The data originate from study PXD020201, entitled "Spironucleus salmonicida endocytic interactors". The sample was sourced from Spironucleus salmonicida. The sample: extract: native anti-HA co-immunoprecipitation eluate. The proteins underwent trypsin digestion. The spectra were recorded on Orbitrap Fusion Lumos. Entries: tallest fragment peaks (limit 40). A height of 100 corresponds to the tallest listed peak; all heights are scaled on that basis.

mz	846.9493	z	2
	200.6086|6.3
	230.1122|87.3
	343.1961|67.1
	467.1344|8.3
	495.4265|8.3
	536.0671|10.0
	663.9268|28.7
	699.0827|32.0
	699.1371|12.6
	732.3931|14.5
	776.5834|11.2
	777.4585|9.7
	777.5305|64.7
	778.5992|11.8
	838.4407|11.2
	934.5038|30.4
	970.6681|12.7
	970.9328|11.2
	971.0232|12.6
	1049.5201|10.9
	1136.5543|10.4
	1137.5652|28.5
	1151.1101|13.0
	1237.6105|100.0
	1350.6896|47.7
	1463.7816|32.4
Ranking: {"TQLITSDNQLFREK": "90%"}
Calculated mass: 1691.8842 Da | Error: -0.1 ppm | Share of listed intensity explained: 56% | Organism: Spironucleus salmonicida
Identified fragments: 230.1122 (b2); 343.1961 (b3); 732.3931 (y12^2+); 934.5038 (y7); 1136.5543 (y9); 1237.6105 (y10); 1350.6896 (y11); 1463.7816 (y12)